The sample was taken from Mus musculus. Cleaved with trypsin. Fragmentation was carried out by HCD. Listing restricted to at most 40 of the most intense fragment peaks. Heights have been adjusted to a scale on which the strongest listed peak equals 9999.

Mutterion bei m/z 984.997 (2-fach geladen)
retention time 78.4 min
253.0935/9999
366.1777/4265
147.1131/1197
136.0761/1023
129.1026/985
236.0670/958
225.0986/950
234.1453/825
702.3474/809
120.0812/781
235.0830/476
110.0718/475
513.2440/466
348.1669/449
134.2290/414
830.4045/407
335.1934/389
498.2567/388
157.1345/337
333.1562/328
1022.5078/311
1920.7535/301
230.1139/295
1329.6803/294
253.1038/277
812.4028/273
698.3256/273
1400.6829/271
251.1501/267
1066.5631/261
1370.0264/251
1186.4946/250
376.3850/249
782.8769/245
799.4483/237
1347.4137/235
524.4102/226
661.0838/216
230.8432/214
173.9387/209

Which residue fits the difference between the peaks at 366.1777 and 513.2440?
The match is phenylalanine (F): gap 147.0663, residue mass 147.0684.

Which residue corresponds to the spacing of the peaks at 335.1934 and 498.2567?
Gap: 163.0633 | Match: tyrosine (Y) | Residue mass: 163.0633

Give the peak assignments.
  147.11 y_1
  234.15 y_2
  335.19 y_3
  498.26 y_4
  702.35 y_6
  830.40 y_7
  253.09 b_2
  366.18 b_3
  513.24 b_4
  698.33 b_6
  129.10 y_1-18
  812.40 y_7-18
  235.08 b_2-18
  348.17 b_3-18
  1022.51 b_9-18
  225.10 a_2
  230.11 internal TQ
  251.15 internal HI
  333.16 internal FQG
  110.07 imm H
  120.08 imm F
  136.08 imm Y

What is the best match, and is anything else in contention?
DHIFQGLTQVQGFYTSK, probability 99%

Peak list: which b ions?
b2, b3, b4 and b6.

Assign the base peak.
At m/z 253.0935 the ion is b_2, which denotes the first 2 residues (DH), charge 1+.

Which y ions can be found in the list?
y1, y2, y3, y4, y6 and y7.

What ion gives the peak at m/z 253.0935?
The identity of the m/z 253.0935 peak is b_2: the first 2 residues (DH), charge 1+.